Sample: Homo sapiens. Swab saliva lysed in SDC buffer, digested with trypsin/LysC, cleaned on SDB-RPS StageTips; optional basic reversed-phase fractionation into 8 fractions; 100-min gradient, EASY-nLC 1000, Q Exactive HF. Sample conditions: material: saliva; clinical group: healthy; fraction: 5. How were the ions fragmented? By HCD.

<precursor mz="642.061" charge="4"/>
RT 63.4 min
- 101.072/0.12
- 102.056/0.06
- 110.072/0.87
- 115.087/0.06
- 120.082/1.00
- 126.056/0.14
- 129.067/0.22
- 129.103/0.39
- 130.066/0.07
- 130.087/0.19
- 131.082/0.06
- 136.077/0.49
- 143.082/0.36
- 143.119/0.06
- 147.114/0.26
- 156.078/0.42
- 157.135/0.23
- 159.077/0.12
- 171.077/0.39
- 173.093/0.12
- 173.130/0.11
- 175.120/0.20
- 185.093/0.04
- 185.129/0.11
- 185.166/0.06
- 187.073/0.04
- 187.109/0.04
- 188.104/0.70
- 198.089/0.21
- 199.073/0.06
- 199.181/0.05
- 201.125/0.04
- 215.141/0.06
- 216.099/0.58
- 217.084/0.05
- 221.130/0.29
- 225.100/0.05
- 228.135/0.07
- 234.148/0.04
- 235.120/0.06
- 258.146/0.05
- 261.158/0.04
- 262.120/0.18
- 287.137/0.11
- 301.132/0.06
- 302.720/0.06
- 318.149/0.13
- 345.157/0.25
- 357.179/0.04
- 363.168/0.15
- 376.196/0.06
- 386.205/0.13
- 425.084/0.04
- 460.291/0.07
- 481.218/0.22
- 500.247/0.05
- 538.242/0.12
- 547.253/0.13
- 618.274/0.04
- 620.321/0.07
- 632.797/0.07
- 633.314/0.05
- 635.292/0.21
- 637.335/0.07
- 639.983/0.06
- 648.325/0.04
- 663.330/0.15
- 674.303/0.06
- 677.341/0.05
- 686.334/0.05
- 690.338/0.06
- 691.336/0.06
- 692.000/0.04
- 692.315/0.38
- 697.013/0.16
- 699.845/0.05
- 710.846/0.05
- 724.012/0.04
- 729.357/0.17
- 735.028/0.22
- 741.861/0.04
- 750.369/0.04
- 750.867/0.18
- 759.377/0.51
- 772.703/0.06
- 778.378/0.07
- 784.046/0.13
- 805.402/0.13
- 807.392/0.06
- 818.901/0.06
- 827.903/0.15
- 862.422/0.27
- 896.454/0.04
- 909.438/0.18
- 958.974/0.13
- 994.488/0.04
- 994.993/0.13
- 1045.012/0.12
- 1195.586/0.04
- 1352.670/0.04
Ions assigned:
156.078 y1
481.218 y5
538.242 y6
635.292 y7
318.149 y7²⁺
692.315 y8
805.402 y9
862.422 y10
500.247 y11²⁺
710.846 y15²⁺
759.377 y16²⁺
827.903 y17²⁺
909.438 y18²⁺
958.974 y19²⁺
994.488 y20²⁺
663.330 y20³⁺
1045.012 y21²⁺
697.013 y21³⁺
735.028 y22³⁺
784.046 y23³⁺
216.099 b2
363.168 b3
750.867 y16-NH3²⁺
198.089 b2-H2O
199.073 b2-NH3
345.157 b3-H2O
632.797 b11-H2O²⁺
188.104 a2
173.093 TA internal
228.135 LN internal
235.120 HP internal
262.120 FN internal
287.137 NTA internal
301.132 YH internal
386.205 NTAV internal
110.072 H immonium
120.082 F immonium
136.077 Y immonium
Suggested sequence: NTFNTAVYHPHGLNHGLGPGPGGNH
How sure: 0.99
Next best: none in contention
PTMs: none | Molecular formula: C113H161N37O33 | Monoisotopic mass: 2564.2058 Da | Matched intensity: 61% | Bonds covered: 17 of 24 | Source protein: Mucin-21 (MUC21, Q5SSG8) | Protein positions: 510-534 | Protein's organism: Homo sapiens | Precursor neutral mass: 2564.215 Da | Residues the ladder does not order: N1-T2, H11-N14, P21-N24